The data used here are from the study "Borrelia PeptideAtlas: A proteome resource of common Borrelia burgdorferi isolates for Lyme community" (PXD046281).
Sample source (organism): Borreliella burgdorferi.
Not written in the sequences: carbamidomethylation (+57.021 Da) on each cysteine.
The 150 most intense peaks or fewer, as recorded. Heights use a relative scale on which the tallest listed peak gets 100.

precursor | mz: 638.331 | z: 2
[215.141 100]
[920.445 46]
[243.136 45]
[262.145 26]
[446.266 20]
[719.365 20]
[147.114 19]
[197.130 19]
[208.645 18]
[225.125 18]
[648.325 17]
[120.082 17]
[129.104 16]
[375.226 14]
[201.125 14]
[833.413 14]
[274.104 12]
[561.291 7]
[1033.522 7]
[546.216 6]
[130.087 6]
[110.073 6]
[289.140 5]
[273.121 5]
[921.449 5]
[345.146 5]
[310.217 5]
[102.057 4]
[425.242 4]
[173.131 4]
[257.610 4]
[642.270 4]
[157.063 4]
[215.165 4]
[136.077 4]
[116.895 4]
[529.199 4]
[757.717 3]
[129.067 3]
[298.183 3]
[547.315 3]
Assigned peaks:
mz,ion
147.114,y1 +K
262.145,y2 +D
446.266,y4 +IA
561.291,y5 +N(deam)
1033.522,y9
243.136,b2 +IE
129.104,y1-H2O
130.087,y1-NH3
225.125,b2-H2O
215.141,a2
102.057,immonium E
120.082,immonium F
First choice: IEPIFN(deam)N(deam)IADK, 0.90 / IEIPFN(deam)N(deam)IADK, 0.10
The order of two neighbouring residues is in doubt.
Modifications: deamidation on N6 and deamidation on N7
Monoisotopic mass: 1274.6394 Da
Explained intensity: 52%
Bond coverage: 5 of 10
Order not fixed by the main ion series: I1-E2, P3-N6, I8-A9